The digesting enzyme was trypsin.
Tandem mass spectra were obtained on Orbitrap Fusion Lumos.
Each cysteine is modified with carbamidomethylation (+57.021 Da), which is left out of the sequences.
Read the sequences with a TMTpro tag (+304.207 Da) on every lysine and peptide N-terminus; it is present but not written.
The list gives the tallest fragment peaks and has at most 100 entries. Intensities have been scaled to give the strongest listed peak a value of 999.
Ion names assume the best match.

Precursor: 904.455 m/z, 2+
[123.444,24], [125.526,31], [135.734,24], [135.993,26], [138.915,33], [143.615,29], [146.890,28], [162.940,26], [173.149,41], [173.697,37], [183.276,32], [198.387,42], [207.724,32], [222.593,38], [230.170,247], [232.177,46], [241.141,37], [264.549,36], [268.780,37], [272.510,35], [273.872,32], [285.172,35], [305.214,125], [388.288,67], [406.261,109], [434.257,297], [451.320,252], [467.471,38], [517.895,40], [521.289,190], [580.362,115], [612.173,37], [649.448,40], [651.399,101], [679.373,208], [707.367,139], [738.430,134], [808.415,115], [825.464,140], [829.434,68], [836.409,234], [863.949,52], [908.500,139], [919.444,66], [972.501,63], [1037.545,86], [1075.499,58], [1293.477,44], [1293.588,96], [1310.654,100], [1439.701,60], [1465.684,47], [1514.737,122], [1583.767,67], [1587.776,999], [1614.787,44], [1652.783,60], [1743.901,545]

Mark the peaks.
451.320 (y1+), 580.362 (y2+), 651.399 (y3+), 738.430 (y4+), 825.464 (y5+), 972.501 (y6+), 434.257 (b1+), 521.289 (b2+), 707.367 (b3+), 836.409 (b4+), 908.500 (y6-CH4SO+), 1037.545 (y7-CH4SO+), 1310.654 (y9-CH4SO+), 919.444 (b5-CH4SO+), 1293.588 (b9-CH4SO+), 406.261 (a1+), 679.373 (a3+), 808.415 (a4+), 305.214 (cleaved tag)

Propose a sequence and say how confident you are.
ESWEM[Oxidation]SSAEK
Conf.: confident, 99%

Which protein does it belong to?
Peptidyl-prolyl cis-trans isomerase FKBP4 (Fkbp4, P30416), residues 257 to 266.

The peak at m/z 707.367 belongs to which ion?
That's b3+ at m/z 707.367, in other words the first 3 residues (ESW), charge 1+.

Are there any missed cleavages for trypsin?
Missed sites: 0.